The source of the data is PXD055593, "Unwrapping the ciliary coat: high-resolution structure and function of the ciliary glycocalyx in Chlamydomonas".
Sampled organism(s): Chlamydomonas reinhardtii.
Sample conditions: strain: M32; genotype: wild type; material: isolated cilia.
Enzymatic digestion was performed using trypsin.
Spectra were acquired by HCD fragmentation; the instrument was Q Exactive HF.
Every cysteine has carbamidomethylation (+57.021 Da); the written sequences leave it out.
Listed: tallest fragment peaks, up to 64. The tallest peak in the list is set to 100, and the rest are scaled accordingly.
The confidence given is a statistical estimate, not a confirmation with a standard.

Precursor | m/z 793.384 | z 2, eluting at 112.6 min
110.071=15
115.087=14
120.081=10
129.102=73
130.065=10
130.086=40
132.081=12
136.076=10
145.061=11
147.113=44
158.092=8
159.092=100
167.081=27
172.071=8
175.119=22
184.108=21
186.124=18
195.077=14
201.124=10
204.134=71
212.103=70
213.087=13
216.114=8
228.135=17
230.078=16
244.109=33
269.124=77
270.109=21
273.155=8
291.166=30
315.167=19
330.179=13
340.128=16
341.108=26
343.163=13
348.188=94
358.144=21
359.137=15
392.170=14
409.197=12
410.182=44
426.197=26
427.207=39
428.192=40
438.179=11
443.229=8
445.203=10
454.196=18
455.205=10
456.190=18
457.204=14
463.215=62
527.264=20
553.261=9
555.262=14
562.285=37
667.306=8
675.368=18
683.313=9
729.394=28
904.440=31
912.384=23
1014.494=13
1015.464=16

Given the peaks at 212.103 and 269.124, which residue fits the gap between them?
Spacing 57.021 -> glycine (G), residue mass 57.021.

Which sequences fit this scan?
- PNGWVQGGDIVDGSGK - 99%

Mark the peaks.
129.10 [y1-H2O]; 130.09 [y1-NH3]; 145.06 [internal GS]; 147.11 [y1]; 159.09 [immonium W]; 172.07 [internal NG]; 184.11 [a2]; 186.12 [y2-H2O]; 195.08 [b2-NH3]; 204.13 [y2]; 212.10 [b2]; 216.11 [internal GW-CO]; 228.14 [internal VQ]; 230.08 [internal GGD]; 244.11 [internal GW]; 269.12 [b3]; 273.16 [y3-H2O]; 291.17 [y3]; 330.18 [y4-H2O]; 343.16 [internal GGDI]; 348.19 [y4]; 427.21 [a4]; 438.18 [b4-NH3]; 445.20 [y5-H2O]; 455.21 [b4]; 463.22 [y5]; 562.29 [y6]; 675.37 [y7]; 904.44 [y10]; 1014.49 [y11-H2O]; 1015.46 [y11-NH3]

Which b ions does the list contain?
b2, b3 and b4.

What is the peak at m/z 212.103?
The peak at m/z 212.103 is assigned to b2, which represents the first 2 residues (PN), charge 1+.